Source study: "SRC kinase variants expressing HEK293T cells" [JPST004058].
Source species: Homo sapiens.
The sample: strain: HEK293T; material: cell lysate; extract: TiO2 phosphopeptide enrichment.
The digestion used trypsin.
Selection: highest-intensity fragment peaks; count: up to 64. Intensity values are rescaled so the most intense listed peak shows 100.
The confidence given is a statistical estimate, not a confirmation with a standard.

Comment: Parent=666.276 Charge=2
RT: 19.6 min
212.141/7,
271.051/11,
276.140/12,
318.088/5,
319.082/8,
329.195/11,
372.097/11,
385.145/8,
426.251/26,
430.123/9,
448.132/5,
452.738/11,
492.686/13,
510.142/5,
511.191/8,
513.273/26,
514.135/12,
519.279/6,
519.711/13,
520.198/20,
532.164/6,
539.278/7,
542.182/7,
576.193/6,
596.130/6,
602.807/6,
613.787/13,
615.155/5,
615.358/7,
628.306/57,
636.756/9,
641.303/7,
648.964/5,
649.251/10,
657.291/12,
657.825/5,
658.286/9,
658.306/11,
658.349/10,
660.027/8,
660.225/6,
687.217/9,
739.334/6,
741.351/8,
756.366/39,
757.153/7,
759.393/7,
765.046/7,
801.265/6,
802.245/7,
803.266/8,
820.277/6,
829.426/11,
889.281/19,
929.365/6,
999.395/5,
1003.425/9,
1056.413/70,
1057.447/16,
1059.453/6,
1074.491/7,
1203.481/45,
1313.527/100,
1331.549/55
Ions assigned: 329.20 -> y3, 426.25 -> y4, 513.27 -> y5, 628.31 -> y6, 756.37 -> y7, 999.40 -> y8, 1056.41 -> y9, 1203.48 -> y10, 576.19 -> b4, 739.33 -> y7-17, 519.71 -> y9-18(2+), 520.20 -> y9-17(2+), 687.22 -> b5-17, 801.27 -> b6-18, 802.25 -> b6-17, 889.28 -> b7-17, 1331.55 -> prec, 372.10 -> internal-Y[+79.9663]Q
Hits: {"QFGY[+79.9663]QDSPGPR": "almost certain"}
PTMs: phosphorylation on Y4
Calculated mass: 1330.5343 Da
Matched intensity: 48%
Bond coverage: 8 of 10
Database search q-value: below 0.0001
Organism: Homo sapiens
Residues the ladder does not order: G9-R11